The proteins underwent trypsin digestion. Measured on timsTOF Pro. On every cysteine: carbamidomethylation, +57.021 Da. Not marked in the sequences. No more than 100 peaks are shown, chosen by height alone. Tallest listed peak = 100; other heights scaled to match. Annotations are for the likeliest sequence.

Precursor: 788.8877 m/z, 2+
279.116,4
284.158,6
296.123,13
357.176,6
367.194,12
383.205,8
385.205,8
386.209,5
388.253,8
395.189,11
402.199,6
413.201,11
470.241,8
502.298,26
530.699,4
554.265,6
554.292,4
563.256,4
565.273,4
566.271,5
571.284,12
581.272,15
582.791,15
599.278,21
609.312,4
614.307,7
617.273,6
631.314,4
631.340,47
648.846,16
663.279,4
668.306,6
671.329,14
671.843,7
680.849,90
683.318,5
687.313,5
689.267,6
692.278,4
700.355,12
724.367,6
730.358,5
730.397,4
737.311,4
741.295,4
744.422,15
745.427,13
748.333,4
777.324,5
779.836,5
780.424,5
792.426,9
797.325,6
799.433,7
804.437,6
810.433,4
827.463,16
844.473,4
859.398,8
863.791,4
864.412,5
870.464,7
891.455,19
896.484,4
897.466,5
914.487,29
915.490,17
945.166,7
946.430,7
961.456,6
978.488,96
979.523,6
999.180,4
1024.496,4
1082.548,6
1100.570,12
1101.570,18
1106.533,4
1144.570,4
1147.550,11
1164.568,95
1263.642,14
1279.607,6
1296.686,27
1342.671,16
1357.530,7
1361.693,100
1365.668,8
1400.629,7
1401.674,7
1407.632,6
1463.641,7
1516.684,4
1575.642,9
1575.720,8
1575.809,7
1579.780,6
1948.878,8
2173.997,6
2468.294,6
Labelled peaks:
y8	978.49
y9	1164.57
y11^2	680.85
y5	631.34
y8-CH4SO	914.49
y11-CH4SO	1296.69
y4	502.30
b5	599.28
y7	891.46
y8-CH4SO+i	915.49
y7-CH4SO	827.46
y11-H2O	1342.67
y11-CH4SO^2	648.85
b5-H2O	581.27
y6	744.42
y9^2	582.79
y10	1263.64
y6+i	745.43
b3-H2O	296.12
y9-CH4SO	1100.57
a5	571.28
b4	413.20
b4-H2O	395.19
y9-NH3	1147.55
internal PVW	383.21
a4	385.21
internal SPVW	470.24
y3	388.25
y11-H2O^2	671.84
y5-NH3	614.31
b8	946.43
y12^2	724.37
internal PVWSM[+15.9949]	617.27
internal SPV	284.16
internal IEN	357.18
y8-NH3	961.46
b6-H2O	668.31
internal PVWSM[+15.9949]I	730.36
a4+i	386.21
Peptide: ESPVWSM[+15.9949]IENLQK - firm
Modifications: oxidation on M7
Elemental formula: C69H109N17O23S
Precursor mass error: +0.4 ppm
Matched intensity: 62%
Bond coverage: 10 of 12
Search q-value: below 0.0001
Order taken from the database: L11-K13